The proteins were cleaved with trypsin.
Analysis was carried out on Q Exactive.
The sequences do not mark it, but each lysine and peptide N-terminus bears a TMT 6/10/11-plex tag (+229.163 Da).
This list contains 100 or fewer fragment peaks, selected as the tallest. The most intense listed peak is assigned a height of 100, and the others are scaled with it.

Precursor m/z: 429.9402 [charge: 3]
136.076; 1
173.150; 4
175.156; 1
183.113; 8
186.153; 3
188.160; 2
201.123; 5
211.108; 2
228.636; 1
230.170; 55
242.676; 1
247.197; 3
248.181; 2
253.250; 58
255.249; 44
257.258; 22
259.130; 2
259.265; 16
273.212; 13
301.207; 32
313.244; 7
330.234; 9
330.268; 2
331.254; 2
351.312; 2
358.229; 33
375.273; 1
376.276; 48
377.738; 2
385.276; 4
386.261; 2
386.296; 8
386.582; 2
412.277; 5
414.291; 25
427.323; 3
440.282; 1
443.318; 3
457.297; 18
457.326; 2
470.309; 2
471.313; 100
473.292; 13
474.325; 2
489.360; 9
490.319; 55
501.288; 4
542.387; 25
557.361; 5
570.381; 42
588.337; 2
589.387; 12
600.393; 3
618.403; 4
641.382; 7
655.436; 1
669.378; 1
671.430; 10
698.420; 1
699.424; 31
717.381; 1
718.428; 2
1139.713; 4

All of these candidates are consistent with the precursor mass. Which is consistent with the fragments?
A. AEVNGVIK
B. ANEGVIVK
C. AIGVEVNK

Chosen: C (AIGVEVNK). Matched b and y fragment ions: 3 for A, 2 for B and 9 for C.

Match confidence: secure
Ions assigned:
| m/z | ion |
|---|---|
| 230.170 | cleaved tag |
| 273.212 | a1 |
| 301.207 | b1 |
| 376.276 | y1 |
| 386.296 | a2 |
| 414.291 | b2 |
| 443.318 | a3 |
| 471.313 | b3 |
| 473.292 | y2-NH3 |
| 490.319 | y2 |
| 542.387 | a4 |
| 570.381 | b4 |
| 589.387 | y3 |
| 671.430 | a5 |
| 699.424 | b5 |
| 718.428 | y4 |